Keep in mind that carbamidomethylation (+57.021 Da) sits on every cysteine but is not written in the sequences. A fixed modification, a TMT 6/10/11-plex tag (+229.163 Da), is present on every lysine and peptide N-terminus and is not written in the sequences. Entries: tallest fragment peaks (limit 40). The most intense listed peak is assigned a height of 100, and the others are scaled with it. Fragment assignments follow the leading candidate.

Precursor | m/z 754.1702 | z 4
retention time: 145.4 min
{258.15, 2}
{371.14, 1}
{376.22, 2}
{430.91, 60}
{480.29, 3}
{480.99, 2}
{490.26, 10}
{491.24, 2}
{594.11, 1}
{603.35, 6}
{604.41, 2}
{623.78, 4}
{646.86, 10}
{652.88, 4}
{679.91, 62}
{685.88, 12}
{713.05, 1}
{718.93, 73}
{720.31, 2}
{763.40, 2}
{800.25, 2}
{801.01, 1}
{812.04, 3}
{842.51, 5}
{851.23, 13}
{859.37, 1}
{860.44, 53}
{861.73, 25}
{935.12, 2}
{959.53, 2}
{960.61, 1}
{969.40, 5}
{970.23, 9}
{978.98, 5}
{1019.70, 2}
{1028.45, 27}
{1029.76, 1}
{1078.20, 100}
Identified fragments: 376.22 = y1+, 490.26 = y2+, 603.35 = y3+, 860.44 = y5+, 430.91 = y5++, 480.29 = y6++, 851.23 = b12++, 935.12 = b14++, 978.98 = b15++, 1028.45 = b16++, 969.40 = b15-H2O++, 491.24 = y2+ isotope, 604.41 = y3+ isotope
ID: EIGLWFRPEEITPASVVPCINK
Estimated probability: 0.99
Not ruled out: n/a
Mass error: +0.1 ppm
Share of listed intensity explained: 37%
Species: Paratrimastix pyriformis

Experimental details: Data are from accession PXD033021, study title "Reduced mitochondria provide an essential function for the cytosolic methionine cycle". In terms of species, the sample is from Paratrimastix pyriformis. Sample conditions: material: cells; tmt channels: differential centrifugation subcellular fractions (LOPIT). Protease for the digest: trypsin. MS instrument: Orbitrap Fusion | fragmentation: CID. Fragment masses are of low resolution, good to about 0.5 m/z.